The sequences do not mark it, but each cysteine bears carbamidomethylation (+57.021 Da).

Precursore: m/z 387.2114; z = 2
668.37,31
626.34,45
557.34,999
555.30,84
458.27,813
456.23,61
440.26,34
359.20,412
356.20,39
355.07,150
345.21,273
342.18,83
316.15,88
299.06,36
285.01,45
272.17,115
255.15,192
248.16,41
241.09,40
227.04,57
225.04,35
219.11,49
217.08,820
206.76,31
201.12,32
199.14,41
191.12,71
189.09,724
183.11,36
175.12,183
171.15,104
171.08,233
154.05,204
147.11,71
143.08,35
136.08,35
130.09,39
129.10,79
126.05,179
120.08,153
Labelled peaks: 171.15 int VV-CO; 175.12 y1; 189.09 a2; 199.14 int VV; 217.08 b2; 255.15 y2-NH3; 272.17 y2; 316.15 b3; 342.18 y3-NH3; 359.20 y3; 440.26 y4-H2O; 458.27 y4; 557.34 y5; 668.37 y6-H2O
Assignment: SEVVSPR, 0.99
PTMs: none
Molecular formula: C32H56N10O12
Theoretical neutral mass: 772.4079 Da
Share of listed intensity explained: 68%
Bonds covered: 5 of 6
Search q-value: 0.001
From protein: NACHT, LRR and PYD domains-containing protein 5 (NLRP5, P59047)
Position in protein: 419-425
Organism: Homo sapiens
Observed mass: 772.408 Da

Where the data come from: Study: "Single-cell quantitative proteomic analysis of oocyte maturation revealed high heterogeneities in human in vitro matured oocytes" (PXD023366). The analysed material came from Homo sapiens. Recorded for this sample: material: oocyte (single cell); time: germinal vesicle stage; treatment: none (immature). The peptides result from digestion with trypsin. MS instrument: Q Exactive HF | fragmentation: HCD.